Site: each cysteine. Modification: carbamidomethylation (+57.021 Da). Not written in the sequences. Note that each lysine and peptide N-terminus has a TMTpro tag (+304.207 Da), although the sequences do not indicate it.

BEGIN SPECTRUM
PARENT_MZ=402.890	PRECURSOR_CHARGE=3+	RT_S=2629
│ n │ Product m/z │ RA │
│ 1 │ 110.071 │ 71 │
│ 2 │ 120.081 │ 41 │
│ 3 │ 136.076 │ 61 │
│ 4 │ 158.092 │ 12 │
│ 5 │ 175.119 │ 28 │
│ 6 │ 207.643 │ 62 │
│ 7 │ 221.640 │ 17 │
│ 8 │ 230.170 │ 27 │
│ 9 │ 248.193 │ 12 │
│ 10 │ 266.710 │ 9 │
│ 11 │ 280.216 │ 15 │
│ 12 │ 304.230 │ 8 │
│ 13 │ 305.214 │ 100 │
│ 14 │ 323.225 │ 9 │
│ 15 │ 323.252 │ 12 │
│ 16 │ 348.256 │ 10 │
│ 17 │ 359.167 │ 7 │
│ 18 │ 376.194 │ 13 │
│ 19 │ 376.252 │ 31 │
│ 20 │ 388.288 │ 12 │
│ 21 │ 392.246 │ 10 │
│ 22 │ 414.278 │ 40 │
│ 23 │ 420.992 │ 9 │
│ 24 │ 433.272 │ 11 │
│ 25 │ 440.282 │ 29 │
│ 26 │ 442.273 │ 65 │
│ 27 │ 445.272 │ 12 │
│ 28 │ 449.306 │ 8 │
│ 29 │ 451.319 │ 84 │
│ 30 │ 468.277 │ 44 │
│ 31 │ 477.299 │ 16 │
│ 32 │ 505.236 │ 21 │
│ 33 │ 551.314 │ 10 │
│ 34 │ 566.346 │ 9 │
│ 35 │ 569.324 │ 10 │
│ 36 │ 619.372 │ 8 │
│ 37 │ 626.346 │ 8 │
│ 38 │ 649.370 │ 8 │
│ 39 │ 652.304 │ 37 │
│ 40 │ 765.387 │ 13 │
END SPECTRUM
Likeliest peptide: HLFENSR (secure, 99%)
Share of listed intensity explained: 46%
Bond coverage: 5 of 6
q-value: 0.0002
Observed mass: 1205.648 Da
Fragment ions: {"175.119": "y1", "376.194": "y3", "505.236": "y4", "652.304": "y5", "765.387": "y6", "442.273": "b1", "221.640": "b1 2+", "158.092": "y1-NH3", "359.167": "y3-NH3", "414.278": "a1", "110.071": "immonium H", "120.081": "immonium F", "305.214": "cleaved tag"}

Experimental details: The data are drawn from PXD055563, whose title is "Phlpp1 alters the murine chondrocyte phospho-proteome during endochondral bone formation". organism=Mus musculus. The sample: material: chondrocytes; extract: total protein (unenriched); fraction: 05. Proteins were proteolysed with trypsin. The measurements were made on Orbitrap Fusion Lumos.